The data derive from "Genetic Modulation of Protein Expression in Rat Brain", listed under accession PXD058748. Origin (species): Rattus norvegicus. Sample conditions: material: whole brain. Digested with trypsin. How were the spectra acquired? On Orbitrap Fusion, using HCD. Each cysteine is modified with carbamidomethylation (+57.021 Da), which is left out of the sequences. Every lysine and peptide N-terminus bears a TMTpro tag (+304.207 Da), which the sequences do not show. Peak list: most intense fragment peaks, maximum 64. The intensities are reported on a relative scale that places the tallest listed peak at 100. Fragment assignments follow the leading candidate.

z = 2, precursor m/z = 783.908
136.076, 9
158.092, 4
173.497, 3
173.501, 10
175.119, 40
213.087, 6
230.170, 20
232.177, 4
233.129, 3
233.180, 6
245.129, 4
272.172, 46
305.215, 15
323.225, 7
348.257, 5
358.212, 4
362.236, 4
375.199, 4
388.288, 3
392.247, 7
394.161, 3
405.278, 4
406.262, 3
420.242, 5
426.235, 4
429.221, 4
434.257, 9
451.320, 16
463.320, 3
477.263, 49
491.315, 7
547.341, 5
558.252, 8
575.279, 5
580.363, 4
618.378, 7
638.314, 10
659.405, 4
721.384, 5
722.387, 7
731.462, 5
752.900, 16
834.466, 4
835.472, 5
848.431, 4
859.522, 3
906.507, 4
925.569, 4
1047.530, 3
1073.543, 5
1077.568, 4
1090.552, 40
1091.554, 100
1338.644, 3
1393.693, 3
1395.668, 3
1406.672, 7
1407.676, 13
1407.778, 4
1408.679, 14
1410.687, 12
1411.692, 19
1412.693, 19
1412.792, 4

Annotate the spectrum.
{"175.119": "y1", "575.279": "y5", "1090.552": "y10", "362.236": "b1", "477.263": "b2", "721.384": "b4", "834.466": "b5", "158.092": "y1-NH3", "558.252": "y5-NH3", "358.212": "internal-PFL", "305.215": "cleaved tag"}

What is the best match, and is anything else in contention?
GDPFLASPTSDR
Probability: 0.99

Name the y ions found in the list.
y1, y5 and y10.

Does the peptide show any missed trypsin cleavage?
None were missed.

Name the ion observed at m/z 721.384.
You are looking at b4 at m/z 721.384, which corresponds to the first 4 residues (GDPF), charge 1+.

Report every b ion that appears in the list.
b1, b2, b4 and b5.